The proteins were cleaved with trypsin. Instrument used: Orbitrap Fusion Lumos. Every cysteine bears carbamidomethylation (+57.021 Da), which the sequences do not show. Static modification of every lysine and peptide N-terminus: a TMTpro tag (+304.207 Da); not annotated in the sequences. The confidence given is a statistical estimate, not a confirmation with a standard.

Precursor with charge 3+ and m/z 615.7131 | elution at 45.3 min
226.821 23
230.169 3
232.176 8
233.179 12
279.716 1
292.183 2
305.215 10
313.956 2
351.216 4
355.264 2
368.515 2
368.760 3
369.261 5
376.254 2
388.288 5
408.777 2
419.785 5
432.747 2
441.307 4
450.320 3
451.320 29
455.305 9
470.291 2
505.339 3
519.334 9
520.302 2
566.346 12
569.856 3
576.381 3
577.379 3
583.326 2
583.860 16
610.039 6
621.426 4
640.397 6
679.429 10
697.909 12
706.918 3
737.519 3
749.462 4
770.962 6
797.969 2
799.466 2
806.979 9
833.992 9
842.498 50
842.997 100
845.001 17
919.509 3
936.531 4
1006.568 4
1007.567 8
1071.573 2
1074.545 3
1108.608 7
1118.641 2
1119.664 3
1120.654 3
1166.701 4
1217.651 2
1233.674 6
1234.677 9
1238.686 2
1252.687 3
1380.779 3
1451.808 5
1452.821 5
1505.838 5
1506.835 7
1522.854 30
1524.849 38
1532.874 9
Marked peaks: 451.320: y1 +K; 566.346: y2 +D; 679.429: y3 +L; 936.531: y5 +QE; 1007.567: y6 +A; 1108.608: y7 +T; 737.519: b1 +K; 369.261: b1++; 419.785: b2++ +T; 455.305: b3++ +A; 519.334: b4++ +Q; 1166.701: b5 +E; 583.860: b5++; 640.397: b6++ +L; 697.909: b7++ +D; 919.509: y5-NH3; 610.039: precursor-NH3+++; 305.215: tag ion
Leading candidate: KTAQELDK
Estimated confidence: confident
Modified residues: only the fixed ones | Formula: C63[13C]21H144N14[15N]6O24 | Error: -0.8 ppm | Intensity explained: 26% | Cleavages seen: 7 of 7 | Observed mass: 1844.117 Da | Order taken from the database: none